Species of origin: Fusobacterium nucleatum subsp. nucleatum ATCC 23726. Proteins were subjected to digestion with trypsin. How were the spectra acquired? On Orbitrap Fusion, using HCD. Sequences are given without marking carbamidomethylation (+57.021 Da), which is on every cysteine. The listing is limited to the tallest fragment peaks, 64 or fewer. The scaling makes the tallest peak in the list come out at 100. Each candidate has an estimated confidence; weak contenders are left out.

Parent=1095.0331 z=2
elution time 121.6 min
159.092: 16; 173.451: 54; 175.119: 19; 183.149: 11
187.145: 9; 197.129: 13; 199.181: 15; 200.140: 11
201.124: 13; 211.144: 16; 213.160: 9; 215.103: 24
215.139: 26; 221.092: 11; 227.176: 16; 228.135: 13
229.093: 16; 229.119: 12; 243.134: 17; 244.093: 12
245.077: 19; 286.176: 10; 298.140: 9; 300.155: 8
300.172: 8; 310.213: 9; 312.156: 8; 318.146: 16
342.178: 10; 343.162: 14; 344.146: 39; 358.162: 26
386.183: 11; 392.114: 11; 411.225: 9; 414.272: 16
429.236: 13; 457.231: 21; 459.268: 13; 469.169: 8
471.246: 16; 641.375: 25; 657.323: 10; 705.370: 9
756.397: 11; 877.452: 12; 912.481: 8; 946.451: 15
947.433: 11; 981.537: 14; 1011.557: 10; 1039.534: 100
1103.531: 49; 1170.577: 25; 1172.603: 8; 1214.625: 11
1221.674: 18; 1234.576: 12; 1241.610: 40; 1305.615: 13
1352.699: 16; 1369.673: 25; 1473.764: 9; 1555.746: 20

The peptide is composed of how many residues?
Residue count: 19.

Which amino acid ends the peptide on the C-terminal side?
Arginine [R].

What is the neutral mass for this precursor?
(m/z − 1.00728) × 2 = 2188.052 Da.

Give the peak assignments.
175.119 is y1, 459.268 is y5, 705.370 is y7, 1103.531 is y10, 1234.576 is y11, 1305.615 is y12, 215.103 is b2, 344.146 is b3, 457.231 is b4, 756.397 is b6, 1369.673 is b11, 641.375 is y7-CH4SO, 1039.534 is y10-CH4SO, 1170.577 is y11-CH4SO, 1241.610 is y12-CH4SO, 1555.746 is y14-CH4SO, 429.236 is a4, 228.135 is GVA internal, 358.162 is DEI internal, 386.183 is WQA internal, 471.246 is DEIL internal, 159.092 is imm W

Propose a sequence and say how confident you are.
  VDEILWQAMPWDVM[+15.9949]GGVAR	99%

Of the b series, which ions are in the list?
b2, b3, b4, b6 and b11.

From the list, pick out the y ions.
y1, y5, y7, y10, y11 and y12.

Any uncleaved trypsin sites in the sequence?
None present.